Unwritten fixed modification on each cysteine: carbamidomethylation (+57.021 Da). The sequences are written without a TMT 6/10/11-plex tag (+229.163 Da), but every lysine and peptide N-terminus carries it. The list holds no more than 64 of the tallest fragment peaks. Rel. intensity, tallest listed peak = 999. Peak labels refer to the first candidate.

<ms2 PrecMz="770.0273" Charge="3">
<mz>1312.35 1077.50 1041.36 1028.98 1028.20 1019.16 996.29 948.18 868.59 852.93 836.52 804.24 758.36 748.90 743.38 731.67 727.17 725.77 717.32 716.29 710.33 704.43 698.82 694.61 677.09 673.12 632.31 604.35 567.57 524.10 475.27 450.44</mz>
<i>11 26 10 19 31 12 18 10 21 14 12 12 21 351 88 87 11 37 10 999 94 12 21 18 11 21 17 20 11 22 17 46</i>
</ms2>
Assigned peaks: no assignments
Candidate: no peptide assigned
Measured neutral mass: 2307.060 Da

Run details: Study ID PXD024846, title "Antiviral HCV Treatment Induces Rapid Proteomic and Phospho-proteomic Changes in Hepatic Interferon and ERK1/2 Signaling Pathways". organism=Homo sapiens. Recorded for this sample: material: liver biopsy; clinical group: chronic hepatitis C virus infection; treatment: before and after direct-acting antiviral therapy mixed in TMT plex. Spectrometer: Orbitrap Fusion. Fragment masses are of low resolution, good to about 0.5 m/z.